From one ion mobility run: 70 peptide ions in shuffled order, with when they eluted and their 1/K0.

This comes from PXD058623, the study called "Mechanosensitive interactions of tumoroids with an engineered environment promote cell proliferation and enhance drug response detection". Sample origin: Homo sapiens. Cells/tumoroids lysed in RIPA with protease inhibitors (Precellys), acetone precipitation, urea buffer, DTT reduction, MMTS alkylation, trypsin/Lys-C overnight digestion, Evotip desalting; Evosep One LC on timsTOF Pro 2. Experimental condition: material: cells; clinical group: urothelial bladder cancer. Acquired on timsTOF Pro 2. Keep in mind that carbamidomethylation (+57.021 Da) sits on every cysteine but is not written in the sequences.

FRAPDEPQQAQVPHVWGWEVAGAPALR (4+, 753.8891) RT 33.5 min; 1/K0 = 0.955
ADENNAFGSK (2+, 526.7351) RT 13.8 min; 1/K0 = 0.806
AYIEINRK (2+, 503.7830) RT 11.3 min; 1/K0 = 0.814
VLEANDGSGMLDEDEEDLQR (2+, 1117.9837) RT 26.7 min; 1/K0 = 1.177
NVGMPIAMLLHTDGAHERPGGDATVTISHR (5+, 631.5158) RT 31.0 min; 1/K0 = 0.880
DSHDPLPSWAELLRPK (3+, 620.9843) RT 36.1 min; 1/K0 = 0.878
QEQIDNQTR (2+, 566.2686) RT 6.7 min; 1/K0 = 0.826
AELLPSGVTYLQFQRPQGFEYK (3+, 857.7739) RT 35.4 min; 1/K0 = 0.941
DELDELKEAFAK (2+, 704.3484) RT 33.9 min; 1/K0 = 0.969
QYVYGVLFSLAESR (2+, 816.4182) RT 41.2 min; 1/K0 = 1.046
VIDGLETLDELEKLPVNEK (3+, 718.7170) RT 37.5 min; 1/K0 = 0.950
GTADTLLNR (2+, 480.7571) RT 16.1 min; 1/K0 = 0.786
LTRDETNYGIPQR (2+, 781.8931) RT 13.9 min; 1/K0 = 0.990
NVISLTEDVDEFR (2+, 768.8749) RT 34.0 min; 1/K0 = 0.998
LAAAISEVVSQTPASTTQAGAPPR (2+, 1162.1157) RT 29.2 min; 1/K0 = 1.205
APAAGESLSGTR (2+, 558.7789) RT 9.7 min; 1/K0 = 0.826
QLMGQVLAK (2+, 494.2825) RT 21.0 min; 1/K0 = 0.834
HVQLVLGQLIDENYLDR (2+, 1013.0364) RT 37.2 min; 1/K0 = 1.163
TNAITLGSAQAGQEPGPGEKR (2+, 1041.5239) RT 15.5 min; 1/K0 = 1.227
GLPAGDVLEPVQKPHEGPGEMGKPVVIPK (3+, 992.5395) RT 25.9 min; 1/K0 = 1.104
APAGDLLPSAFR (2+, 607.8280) RT 31.7 min; 1/K0 = 0.873
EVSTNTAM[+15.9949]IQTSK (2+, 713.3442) RT 10.4 min; 1/K0 = 0.918
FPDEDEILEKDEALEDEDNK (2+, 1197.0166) RT 28.9 min; 1/K0 = 1.221
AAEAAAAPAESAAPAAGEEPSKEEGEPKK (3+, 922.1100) RT 10.1 min; 1/K0 = 1.021
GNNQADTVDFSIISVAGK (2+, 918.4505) RT 34.2 min; 1/K0 = 1.102
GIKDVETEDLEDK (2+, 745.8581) RT 15.3 min; 1/K0 = 0.971
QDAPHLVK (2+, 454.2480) RT 9.0 min; 1/K0 = 0.762
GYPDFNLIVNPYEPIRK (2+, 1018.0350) RT 35.4 min; 1/K0 = 1.177
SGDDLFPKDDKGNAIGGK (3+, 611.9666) RT 15.7 min; 1/K0 = 0.841
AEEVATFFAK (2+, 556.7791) RT 28.3 min; 1/K0 = 0.846
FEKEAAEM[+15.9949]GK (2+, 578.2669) RT 5.9 min; 1/K0 = 0.834
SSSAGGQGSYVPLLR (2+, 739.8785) RT 27.3 min; 1/K0 = 0.968
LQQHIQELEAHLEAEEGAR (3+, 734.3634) RT 24.9 min; 1/K0 = 0.936
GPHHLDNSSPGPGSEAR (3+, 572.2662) RT 6.5 min; 1/K0 = 0.756
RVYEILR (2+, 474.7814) RT 15.5 min; 1/K0 = 0.820
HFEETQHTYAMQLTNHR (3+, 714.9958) RT 14.4 min; 1/K0 = 0.922
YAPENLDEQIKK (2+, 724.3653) RT 14.9 min; 1/K0 = 0.973
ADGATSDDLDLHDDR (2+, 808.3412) RT 13.5 min; 1/K0 = 0.990
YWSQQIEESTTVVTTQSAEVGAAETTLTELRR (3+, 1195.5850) RT 37.7 min; 1/K0 = 1.237
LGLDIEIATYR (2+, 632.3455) RT 34.8 min; 1/K0 = 0.915
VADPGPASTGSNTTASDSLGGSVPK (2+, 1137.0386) RT 17.8 min; 1/K0 = 1.182
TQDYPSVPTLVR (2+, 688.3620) RT 28.2 min; 1/K0 = 0.932
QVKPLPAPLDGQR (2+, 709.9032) RT 17.5 min; 1/K0 = 0.947
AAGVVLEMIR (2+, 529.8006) RT 31.9 min; 1/K0 = 0.842
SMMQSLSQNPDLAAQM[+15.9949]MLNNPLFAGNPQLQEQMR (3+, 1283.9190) RT 41.0 min; 1/K0 = 1.155
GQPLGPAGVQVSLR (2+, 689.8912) RT 26.9 min; 1/K0 = 0.988
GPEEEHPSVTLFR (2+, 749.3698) RT 22.6 min; 1/K0 = 0.985
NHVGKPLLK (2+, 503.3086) RT 7.3 min; 1/K0 = 0.812
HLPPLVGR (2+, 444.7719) RT 15.9 min; 1/K0 = 0.837
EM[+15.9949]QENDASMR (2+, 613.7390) RT 6.6 min; 1/K0 = 0.850
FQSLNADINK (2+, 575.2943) RT 17.9 min; 1/K0 = 0.864
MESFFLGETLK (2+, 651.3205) RT 35.7 min; 1/K0 = 0.911
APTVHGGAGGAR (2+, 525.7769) RT 5.5 min; 1/K0 = 0.793
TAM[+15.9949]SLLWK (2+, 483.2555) RT 25.5 min; 1/K0 = 0.783
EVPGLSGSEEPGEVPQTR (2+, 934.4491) RT 21.3 min; 1/K0 = 1.056
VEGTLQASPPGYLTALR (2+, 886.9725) RT 32.2 min; 1/K0 = 1.086
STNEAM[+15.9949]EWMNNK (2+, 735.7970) RT 17.4 min; 1/K0 = 0.937
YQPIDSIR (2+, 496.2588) RT 18.9 min; 1/K0 = 0.831
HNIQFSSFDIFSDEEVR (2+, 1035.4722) RT 35.8 min; 1/K0 = 1.147
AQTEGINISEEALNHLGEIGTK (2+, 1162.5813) RT 33.3 min; 1/K0 = 1.236
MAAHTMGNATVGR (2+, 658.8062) RT 8.8 min; 1/K0 = 0.893
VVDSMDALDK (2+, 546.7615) RT 18.0 min; 1/K0 = 0.829
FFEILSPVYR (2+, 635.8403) RT 37.6 min; 1/K0 = 0.873
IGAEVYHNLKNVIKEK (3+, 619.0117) RT 20.8 min; 1/K0 = 0.856
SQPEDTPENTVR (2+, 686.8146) RT 9.5 min; 1/K0 = 0.877
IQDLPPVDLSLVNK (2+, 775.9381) RT 34.5 min; 1/K0 = 1.004
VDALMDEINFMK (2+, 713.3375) RT 37.2 min; 1/K0 = 0.945
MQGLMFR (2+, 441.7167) RT 26.1 min; 1/K0 = 0.765
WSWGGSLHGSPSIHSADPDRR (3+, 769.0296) RT 21.0 min; 1/K0 = 0.917
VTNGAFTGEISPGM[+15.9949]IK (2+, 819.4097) RT 25.2 min; 1/K0 = 1.003